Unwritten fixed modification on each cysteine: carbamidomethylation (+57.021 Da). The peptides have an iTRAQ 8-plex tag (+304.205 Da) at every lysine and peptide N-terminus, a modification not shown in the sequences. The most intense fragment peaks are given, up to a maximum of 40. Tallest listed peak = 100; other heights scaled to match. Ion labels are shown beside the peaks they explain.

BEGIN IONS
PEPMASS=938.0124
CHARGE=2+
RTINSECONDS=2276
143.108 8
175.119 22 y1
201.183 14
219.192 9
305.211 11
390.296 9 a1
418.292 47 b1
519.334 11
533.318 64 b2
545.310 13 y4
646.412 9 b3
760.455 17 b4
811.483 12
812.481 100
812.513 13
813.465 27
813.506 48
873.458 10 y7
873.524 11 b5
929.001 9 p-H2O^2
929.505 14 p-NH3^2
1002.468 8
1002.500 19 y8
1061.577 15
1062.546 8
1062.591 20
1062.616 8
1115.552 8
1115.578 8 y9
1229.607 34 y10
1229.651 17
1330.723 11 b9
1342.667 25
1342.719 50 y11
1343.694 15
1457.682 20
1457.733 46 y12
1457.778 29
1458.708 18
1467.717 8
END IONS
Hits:
1. IDLNLEQAEQLER: 0.99
Elemental formula: C73[13C]7H135N22[15N]O28
Theoretical neutral mass: 1874.0052 Da
Cleavages seen: 8 of 12
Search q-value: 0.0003
Source protein: Family with sequence similarity 98 member B (FAM98B, A0ABI7YTI6)
Residues the ladder does not order: Q7-E9, Q10-E12

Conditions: Organism of origin: Felis catus. Cleaved with trypsin. Instrument used: TripleTOF 5600.